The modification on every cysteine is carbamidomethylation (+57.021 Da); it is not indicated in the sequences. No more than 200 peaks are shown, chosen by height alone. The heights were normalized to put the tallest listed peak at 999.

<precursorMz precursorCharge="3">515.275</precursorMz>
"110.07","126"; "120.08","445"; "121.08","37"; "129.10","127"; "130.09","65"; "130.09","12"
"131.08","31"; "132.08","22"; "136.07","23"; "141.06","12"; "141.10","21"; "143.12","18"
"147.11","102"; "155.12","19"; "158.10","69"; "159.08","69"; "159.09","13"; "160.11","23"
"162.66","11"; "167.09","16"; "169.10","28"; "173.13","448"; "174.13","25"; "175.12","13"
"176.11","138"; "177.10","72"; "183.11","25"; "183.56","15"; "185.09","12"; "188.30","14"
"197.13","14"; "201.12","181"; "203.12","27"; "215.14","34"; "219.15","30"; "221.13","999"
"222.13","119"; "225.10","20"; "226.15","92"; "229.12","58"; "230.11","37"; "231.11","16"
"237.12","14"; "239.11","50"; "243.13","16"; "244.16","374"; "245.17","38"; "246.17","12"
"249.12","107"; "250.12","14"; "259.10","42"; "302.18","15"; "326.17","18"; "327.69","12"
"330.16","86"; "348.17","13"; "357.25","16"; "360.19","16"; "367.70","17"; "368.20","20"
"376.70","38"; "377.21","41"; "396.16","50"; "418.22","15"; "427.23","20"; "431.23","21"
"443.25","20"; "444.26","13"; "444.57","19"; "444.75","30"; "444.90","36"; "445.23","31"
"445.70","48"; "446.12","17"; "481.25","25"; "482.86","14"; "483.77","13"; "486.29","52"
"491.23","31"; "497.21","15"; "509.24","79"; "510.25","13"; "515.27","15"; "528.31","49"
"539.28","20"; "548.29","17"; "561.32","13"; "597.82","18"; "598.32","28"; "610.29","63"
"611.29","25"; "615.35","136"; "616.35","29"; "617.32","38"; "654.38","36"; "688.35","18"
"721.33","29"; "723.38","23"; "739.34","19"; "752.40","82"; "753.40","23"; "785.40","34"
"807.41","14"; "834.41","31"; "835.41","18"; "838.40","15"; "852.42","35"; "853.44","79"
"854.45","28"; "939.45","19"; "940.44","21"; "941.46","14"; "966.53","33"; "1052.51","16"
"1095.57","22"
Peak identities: 110.07 = immonium H | 120.08 = immonium F | 121.08 = immonium F 13C | 129.10 = y1-18 | 130.09 = y1-17 | 147.11 = y1 | 173.13 = internal-TV-28 | 174.13 = internal-TV-28 13C | 183.11 = internal-TV-18 | 197.13 = internal-LT-18 | 201.12 = internal-TV | 215.14 = internal-LT | 221.13 = a2 | 222.13 = a2 13C | 225.10 = internal-HS | 226.15 = y2-18 | 229.12 = internal-VE | 231.11 = b2-18 | 239.11 = internal-TH | 243.13 = internal-EL | 244.16 = y2 | 245.17 = y2 13C | 249.12 = b2 | 250.12 = b2 13C | 259.10 = internal-SGN | 330.16 = internal-TVE | 357.25 = y3 | 367.70 = y7-18(2+) | 376.70 = y7(2+) | 396.16 = internal-HSGN | 418.22 = y8-18(2+) | 427.23 = y8(2+) | 431.23 = b4-18 | 443.25 = internal-TVEL | 444.26 = internal-TVEL 13C | 483.77 = y9(2+) | 515.27 = precursor(3+) | 528.31 = y5 | 539.28 = y10-18(2+) | 548.29 = y10(2+) | 597.82 = y11(2+) | 598.32 = y6-17 | 615.35 = y6 | 616.35 = y6 13C | 752.40 = y7 | 753.40 = y7 13C | 853.44 = y8 | 854.45 = y8 13C | 966.53 = y9 | 1095.57 = y10
Peptide call: TFTVELTHSGNLPK
Confidence: 99%
Other possibilities: -
PTMs: none
Formula: C69H110N18O22
Calculated mass: 1542.8042 Da
Bond coverage: 11 of 13
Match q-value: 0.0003
Measured neutral mass: 1542.803 Da

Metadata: The protein sample was treated with trypsin for digestion. The mass spectrometer used was Q Exactive, with HCD as the fragmentation method.